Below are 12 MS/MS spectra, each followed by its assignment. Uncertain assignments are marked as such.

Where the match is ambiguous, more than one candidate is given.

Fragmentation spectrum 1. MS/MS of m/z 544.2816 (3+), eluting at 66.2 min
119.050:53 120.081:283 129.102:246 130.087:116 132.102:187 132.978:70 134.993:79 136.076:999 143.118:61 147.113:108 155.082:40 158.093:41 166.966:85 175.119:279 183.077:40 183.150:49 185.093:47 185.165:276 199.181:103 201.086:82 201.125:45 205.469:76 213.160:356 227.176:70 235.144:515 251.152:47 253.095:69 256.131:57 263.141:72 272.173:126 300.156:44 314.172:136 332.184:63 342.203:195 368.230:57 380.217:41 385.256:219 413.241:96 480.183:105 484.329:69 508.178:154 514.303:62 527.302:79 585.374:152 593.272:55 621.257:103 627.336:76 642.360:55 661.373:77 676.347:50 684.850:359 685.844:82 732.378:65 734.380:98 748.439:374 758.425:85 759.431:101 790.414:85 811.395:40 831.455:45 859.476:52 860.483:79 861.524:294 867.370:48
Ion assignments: 136.076: imm(Y) | 158.093: y1-NH3 | 175.119: y1 | 201.125: internal TV | 235.144: a2 | 251.152: internal HL | 263.141: b2 | 368.230: y3-NH3 | 385.256: y3 | 484.329: y4 | 585.374: y5 | 627.336: y11++ | 676.347: y12-NH3++ | 684.850: y12++ | 734.380: y13++ | 748.439: y6 | 861.524: y7
Peptide call: YVDSE[Dehydrated]GHLYTVPIR
Confidence in the match: 0.40
Lower-ranked matches: YVDS[Dehydrated]EGHLYTVPIR [0.35]; YVD[Dehydrated]SEGHLYTVPIR [0.10]
The site of the modification is ambiguous.
Protein's organism: Homo sapiens

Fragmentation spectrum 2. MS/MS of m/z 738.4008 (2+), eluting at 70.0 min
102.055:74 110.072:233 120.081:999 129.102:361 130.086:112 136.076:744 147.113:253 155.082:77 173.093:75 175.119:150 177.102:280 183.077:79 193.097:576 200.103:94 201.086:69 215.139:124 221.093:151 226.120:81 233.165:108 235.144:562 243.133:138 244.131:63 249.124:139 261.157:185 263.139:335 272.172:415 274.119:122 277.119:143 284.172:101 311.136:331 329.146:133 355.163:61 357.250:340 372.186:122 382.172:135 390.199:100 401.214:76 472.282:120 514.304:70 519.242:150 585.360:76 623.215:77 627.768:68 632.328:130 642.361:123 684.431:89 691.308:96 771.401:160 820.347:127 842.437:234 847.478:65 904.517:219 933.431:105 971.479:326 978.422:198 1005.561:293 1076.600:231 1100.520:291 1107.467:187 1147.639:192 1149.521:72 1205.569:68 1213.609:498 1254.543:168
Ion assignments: 102.055: a1 | 129.102: y1-H2O | 130.086: y1-NH3 | 136.076: imm(Y) | 147.113: y1 | 173.093: a2 | 183.077: b2-H2O | 201.086: b2 | 226.120: internal AAT-H2O | 244.131: internal AAT | 311.136: b3-H2O | 329.146: b3 | 357.250: y3 | 372.186: internal QAAT | 382.172: b4-H2O | 472.282: y4 | 585.360: y5 | 684.431: y6 | 904.517: y8 | 1005.561: y9 | 1076.600: y10 | 1147.639: y11
Peptide call: EAQAATGYVIDPIK
Confidence in the match: 0.90
Calculated mass: 1474.7668 Da
Precursor mass error: +13.7 ppm
Protein's organism: Homo sapiens

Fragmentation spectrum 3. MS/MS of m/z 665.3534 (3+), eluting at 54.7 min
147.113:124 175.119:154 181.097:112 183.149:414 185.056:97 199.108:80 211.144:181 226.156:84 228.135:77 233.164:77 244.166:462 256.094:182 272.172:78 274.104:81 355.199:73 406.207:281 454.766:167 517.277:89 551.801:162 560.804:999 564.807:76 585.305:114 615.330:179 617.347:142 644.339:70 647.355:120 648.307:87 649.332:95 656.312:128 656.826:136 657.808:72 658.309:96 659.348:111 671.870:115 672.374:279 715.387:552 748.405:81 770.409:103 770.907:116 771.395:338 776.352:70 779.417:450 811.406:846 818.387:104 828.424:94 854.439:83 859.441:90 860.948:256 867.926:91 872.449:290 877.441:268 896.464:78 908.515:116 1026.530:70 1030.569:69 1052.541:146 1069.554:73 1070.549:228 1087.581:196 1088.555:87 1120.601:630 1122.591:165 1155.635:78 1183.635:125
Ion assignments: 175.119: y1 | 406.207: y7++ | 585.305: y5 | 659.348: prec-H2O+++ | 771.395: b6 | 811.406: y7 | 854.439: b7-H2O | 872.449: b7 | 1052.541: b9-H2O | 1070.549: b9 | 1122.591: y10 | 1155.635: a10 | 1183.635: b10
Peptide call: TRE[Carbamidomethyl]EVVTPTLPEHTATR
Confidence in the match: 0.15
Lower-ranked matches: TREE[Carbamidomethyl]VVTPTLPEHTATR [0.15]; none of these [0.70]
The site of the modification is ambiguous.

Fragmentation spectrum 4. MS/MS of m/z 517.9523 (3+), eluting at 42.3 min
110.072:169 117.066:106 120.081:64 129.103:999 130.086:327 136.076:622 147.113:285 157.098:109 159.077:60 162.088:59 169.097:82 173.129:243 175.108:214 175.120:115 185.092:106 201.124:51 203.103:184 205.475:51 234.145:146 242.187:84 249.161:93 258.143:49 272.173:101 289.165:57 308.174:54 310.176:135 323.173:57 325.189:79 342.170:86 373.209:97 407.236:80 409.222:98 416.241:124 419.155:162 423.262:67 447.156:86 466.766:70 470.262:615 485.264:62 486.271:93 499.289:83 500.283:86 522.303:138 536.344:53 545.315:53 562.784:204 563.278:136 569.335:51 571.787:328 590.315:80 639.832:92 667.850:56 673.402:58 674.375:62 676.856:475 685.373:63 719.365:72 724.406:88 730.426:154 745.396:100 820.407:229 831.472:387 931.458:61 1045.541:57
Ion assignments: 129.103: y1-H2O | 130.086: y1-NH3 | 147.113: y1 | 234.145: y2 | 242.187: b2 | 562.784: y10-H2O++ | 563.278: y10-NH3++ | 571.787: y10++ | 590.315: y5 | 719.365: y6 | 820.407: y7
Peptide call: IKPAPPQTEQVESK
Confidence in the match: 0.99
Calculated mass: 1550.8304 Da
Precursor mass error: +3.0 ppm
Protein's organism: Homo sapiens

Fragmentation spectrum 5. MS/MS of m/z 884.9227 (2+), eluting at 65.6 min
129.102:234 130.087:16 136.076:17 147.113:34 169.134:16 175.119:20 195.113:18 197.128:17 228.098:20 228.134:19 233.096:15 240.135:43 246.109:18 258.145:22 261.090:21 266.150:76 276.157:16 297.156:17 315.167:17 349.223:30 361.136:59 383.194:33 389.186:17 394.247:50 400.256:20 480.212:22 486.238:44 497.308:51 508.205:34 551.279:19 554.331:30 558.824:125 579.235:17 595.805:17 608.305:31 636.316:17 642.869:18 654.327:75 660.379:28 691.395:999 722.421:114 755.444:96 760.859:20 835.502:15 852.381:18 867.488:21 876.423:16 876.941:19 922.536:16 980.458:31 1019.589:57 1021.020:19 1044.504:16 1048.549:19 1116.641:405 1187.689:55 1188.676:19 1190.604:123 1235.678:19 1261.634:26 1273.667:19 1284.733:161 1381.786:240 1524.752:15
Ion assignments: 129.102: y1-H2O | 130.087: y1-NH3 | 147.113: y1 | 228.098: b2-H2O | 246.109: b2 | 258.145: y2-H2O | 276.157: y2 | 361.136: b3 | 480.212: a4 | 508.205: b4 | 579.235: b5 | 595.805: y10++ | 608.305: y5 | 852.381: y7 | 876.423: prec-NH3++ | 980.458: y8 | 1190.604: y10 | 1261.634: y11
Peptide call: [Carbamidomethyl]-STDFAPIKEDFGQEK
Confidence in the match: 0.40
Lower-ranked matches: none of these [0.60]

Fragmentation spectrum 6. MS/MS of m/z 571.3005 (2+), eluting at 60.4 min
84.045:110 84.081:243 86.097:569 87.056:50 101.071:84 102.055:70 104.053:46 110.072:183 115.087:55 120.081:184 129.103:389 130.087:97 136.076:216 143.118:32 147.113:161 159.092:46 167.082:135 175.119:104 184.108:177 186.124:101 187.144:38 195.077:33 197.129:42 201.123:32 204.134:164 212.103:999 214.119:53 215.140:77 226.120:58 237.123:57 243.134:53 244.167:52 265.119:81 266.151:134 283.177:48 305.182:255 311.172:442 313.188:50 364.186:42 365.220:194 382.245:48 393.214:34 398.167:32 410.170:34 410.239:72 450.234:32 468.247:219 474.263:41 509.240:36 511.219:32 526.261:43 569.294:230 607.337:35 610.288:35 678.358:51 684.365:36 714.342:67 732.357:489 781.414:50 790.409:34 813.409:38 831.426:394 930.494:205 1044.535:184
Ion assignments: 84.081: imm(K-NH3) | 87.056: imm(N) | 129.103: y1-H2O | 130.087: y1-NH3 | 136.076: imm(Y) | 147.113: y1 | 184.108: a2 | 186.124: y2-H2O | 195.077: b2-NH3 | 204.134: y2 | 212.103: b2 | 214.119: internal NV | 237.123: internal YT-CO | 265.119: internal YT | 283.177: a3 | 305.182: y3 | 311.172: b3 | 313.188: internal NVV | 364.186: internal VYT | 382.245: a4 | 393.214: b4-NH3 | 410.239: b4 | 450.234: y4-H2O | 468.247: y4 | 569.294: y5 | 714.342: y6-H2O | 732.357: y6 | 813.409: y7-H2O | 831.426: y7 | 930.494: y8 | 1044.535: y9
Peptide call: PNVVYTYTGK
Confidence in the match: 0.99
Calculated mass: 1140.5815 Da
Precursor mass error: +4.3 ppm
Protein's organism: Homo sapiens

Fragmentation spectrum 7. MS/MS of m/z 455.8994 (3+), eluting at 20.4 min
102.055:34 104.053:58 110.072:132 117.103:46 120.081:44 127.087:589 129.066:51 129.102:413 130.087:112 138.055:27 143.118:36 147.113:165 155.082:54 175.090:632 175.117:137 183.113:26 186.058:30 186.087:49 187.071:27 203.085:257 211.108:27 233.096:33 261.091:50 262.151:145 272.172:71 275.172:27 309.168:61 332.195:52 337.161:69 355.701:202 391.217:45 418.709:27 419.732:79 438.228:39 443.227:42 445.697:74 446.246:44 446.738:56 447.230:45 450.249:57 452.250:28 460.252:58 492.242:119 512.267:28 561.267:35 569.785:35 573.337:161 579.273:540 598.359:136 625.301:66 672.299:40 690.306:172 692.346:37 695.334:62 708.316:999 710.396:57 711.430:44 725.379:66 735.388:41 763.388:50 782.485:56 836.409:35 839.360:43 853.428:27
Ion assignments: none made
Peptide call: not identified

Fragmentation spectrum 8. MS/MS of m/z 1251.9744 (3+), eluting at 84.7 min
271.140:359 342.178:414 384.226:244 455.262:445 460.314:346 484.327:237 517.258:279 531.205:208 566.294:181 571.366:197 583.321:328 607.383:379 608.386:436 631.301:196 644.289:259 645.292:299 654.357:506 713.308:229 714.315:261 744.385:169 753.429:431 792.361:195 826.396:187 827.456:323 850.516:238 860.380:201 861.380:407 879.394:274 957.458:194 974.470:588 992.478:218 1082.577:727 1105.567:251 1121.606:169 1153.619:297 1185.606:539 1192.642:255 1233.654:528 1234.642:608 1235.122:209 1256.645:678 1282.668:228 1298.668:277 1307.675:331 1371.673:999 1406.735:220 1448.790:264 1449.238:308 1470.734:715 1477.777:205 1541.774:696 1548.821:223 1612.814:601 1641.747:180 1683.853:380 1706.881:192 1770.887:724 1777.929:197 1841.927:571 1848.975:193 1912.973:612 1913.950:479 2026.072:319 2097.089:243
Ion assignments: 271.140: b3 | 342.178: b4 | 384.226: internal QAAL | 455.262: b5 | 484.327: y4 | 566.294: b6-NH3 | 571.366: y5 | 583.321: b6 | 654.357: b7 | 753.429: b8 | 1185.606: y37+++ | 1234.642: y26-H2O++ | 1235.122: y26-NH3++ | 1307.675: b14-H2O | 1541.774: y32-H2O++ | 1706.881: y35++ | 1770.887: y18-H2O | 1777.929: y37++ | 1841.927: y38++
Peptide call: AQAALQAVNSVQSGNLALAASAAAVDAGM[Oxidation]AM[Carbamidomethyl]AGQSPVLR
Confidence in the match: 0.15
Lower-ranked matches: AQAALQAVNSVQSGNLALAASAAAVD[Carbamidomethyl]AGMAM[Oxidation]AGQSPVLR [0.10]; AQAALQAVNSVQSGNLALAASAAAVD[Carbamidomethyl]AGM[Oxidation]AMAGQSPVLR [0.10]; none of these [0.65]
The site of the modification is ambiguous.

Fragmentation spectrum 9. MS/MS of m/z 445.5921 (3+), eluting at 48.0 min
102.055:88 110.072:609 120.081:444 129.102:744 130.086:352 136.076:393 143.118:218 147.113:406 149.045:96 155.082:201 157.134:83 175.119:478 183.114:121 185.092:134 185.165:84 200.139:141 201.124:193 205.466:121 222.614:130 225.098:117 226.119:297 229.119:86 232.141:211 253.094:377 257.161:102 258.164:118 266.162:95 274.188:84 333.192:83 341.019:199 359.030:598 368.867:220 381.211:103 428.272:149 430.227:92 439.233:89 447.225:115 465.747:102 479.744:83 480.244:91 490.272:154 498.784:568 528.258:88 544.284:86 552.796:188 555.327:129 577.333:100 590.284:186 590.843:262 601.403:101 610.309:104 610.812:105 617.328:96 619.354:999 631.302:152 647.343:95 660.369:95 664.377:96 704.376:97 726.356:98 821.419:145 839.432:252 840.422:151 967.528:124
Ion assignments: 102.055: imm(E) | 155.082: b2 | 175.119: y1 | 226.119: b3 | 490.272: y8-NH3++ | 498.784: y8++ | 555.327: y9++ | 590.843: y10++ | 619.354: y11++
Peptide call: PGALPEQTRPLR
Confidence in the match: 0.85
Lower-ranked matches: none of these [0.15]
Calculated mass: 1333.7466 Da
Precursor mass error: +5.9 ppm
Protein's organism: Homo sapiens

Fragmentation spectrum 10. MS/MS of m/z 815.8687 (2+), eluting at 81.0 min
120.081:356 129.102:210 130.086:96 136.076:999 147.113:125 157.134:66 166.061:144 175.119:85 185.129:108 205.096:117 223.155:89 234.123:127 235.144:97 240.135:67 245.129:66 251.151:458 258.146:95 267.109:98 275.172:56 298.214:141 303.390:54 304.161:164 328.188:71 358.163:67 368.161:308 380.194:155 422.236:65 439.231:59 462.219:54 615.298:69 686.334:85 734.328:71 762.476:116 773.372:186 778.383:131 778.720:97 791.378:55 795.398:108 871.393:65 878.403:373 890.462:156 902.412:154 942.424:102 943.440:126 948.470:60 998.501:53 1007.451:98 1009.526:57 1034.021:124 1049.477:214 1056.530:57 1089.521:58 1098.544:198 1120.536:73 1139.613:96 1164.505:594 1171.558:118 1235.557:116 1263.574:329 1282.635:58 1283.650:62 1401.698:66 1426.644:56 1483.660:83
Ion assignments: 120.081: imm(F) | 129.102: y1-H2O | 130.086: y1-NH3 | 136.076: imm(Y) | 147.113: y1 | 205.096: b2 | 240.135: y2-H2O | 258.146: y2 | 358.163: internal EDL | 368.161: b3 | 615.298: y5 | 686.334: y6 | 773.372: y7 | 902.412: y8 | 1049.477: y9 | 1164.505: y10 | 1263.574: y11 | 1426.644: y12 | 1483.660: y13
Peptide call: FGYVDFESAEDLE[Dehydrated]K
Confidence in the match: 0.75
Lower-ranked matches: FGYVDFESAED[Dehydrated]LEK [0.10]; none of these [0.15]
The site of the modification is ambiguous.
Protein's organism: Homo sapiens

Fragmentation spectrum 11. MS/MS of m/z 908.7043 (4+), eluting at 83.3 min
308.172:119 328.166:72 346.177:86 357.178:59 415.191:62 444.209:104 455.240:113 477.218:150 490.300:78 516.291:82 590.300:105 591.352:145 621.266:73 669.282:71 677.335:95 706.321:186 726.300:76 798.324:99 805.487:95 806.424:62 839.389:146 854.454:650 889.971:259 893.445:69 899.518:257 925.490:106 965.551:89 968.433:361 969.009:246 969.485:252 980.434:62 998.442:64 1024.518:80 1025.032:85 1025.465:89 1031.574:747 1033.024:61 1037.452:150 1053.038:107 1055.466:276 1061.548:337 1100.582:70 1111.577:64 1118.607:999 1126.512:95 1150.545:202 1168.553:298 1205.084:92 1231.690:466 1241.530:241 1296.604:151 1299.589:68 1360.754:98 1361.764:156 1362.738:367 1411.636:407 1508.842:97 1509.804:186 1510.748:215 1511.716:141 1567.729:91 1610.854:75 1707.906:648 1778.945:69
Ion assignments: 328.166: internal PTF-H2O | 346.177: internal PTF | 357.178: internal LQD | 444.209: internal SLQD | 477.218: internal PTFM | 490.300: y5 | 516.291: y10++ | 590.300: internal PTFMI | 591.352: y6 | 677.335: internal PTFMIS | 706.321: b13++ | 726.300: b7 | 839.389: b8 | 854.454: y16++ | 889.971: y17++ | 925.490: y18++ | 968.433: b9 | 969.009: y19++ | 1024.518: y20-NH3++ | 1031.574: y10 | 1033.024: y20++ | 1037.452: b10-H2O | 1053.038: y21-NH3++ | 1055.466: b10 | 1061.548: y21++ | 1100.582: y11-H2O | 1118.607: y11 | 1150.545: b11-H2O | 1168.553: b11 | 1231.690: y12 | 1296.604: b12 | 1362.738: y13 | 1411.636: b13 | 1509.804: y14 | 1567.729: b15 | 1610.854: y15 | 1707.906: y16 | 1778.945: y17
Peptide call: GISEDSHLESLQDVGQSAAPTFMISPE[Methyl]TVTGTGKK
Confidence in the match: 0.70
Lower-ranked matches: none of these [0.30]

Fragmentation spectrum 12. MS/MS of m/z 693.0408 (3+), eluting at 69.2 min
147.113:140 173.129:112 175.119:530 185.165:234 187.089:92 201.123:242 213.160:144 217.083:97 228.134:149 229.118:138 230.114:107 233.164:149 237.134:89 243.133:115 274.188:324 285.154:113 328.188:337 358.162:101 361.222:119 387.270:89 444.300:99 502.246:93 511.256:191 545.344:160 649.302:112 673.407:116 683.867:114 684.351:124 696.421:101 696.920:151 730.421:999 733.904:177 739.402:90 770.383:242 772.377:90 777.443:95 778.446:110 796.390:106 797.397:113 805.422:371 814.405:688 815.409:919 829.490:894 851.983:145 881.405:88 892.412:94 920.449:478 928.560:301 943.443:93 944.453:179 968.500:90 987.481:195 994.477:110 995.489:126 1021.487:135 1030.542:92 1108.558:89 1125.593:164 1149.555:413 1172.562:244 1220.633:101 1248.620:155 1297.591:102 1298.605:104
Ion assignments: 175.119: y1 | 285.154: internal VGQ | 387.270: y3 | 444.300: y4 | 502.246: b8-H2O++ | 511.256: b8++ | 545.344: y5 | 673.407: y6 | 730.421: y7 | 805.422: b6 | 829.490: y8 | 920.449: b7 | 928.560: y9 | 1021.487: b8 | 1149.555: b9 | 1220.633: a10 | 1248.620: b10
Peptide call: [Carbamidomethyl]-VRDTYLDTQVVGQTGVIR
Confidence in the match: 0.35
Lower-ranked matches: VRD[Carbamidomethyl]TYLDTQVVGQTGVIR [0.20]; none of these [0.45]
The site of the modification is ambiguous.

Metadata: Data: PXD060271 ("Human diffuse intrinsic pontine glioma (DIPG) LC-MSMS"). The sample was prepared from Homo sapiens. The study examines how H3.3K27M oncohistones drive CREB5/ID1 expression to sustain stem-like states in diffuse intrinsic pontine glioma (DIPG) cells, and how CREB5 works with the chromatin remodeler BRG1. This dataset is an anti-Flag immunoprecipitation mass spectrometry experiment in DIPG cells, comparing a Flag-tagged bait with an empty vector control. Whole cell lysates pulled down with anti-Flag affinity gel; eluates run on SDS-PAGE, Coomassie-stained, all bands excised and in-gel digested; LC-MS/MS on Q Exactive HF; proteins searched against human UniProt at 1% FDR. Recorded for this sample: material: cells; extract: anti-Flag immunoprecipitation. Enzyme: trypsin. Recorded with HCD fragmentation (instrument: Q Exactive HF).